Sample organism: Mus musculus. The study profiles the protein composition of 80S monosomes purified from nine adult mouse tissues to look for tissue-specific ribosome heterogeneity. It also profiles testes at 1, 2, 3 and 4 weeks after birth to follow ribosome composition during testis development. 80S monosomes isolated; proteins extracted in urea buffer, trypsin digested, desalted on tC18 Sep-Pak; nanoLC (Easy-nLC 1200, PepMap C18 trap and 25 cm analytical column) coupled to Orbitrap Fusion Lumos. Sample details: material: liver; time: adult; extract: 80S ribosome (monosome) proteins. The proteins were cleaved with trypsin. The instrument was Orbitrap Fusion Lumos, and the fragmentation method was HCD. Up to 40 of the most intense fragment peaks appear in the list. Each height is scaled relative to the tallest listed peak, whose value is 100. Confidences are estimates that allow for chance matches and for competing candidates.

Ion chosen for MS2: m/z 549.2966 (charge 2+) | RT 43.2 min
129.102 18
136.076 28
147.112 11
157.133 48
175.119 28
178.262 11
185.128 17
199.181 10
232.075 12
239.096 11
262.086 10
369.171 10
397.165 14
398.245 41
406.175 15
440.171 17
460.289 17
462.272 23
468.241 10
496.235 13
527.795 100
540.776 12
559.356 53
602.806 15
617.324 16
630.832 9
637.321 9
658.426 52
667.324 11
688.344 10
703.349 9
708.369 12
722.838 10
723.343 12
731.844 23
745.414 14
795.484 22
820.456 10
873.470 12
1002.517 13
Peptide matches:
1. [+43.0058]-MGAHVVLTAR (probable, 90%)
Formula: C46H80N16O13S
Error: -2.3 ppm
Bond coverage: 7 of 9
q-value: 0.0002
Protein match: 11-beta-hydroxysteroid dehydrogenase 1 (Hsd11b1, P50172)
Protein positions: 57-66
Neutral mass: 1096.579 Da
Order not shown by the fragments: L7-A9
Annotation: y1+ at 175.12, b2+ at 232.08, y7++ at 398.25, b4+ at 440.17, y4+ at 460.29, y9++ at 462.27, y5+ at 559.36, y6+ at 658.43, y7+ at 795.48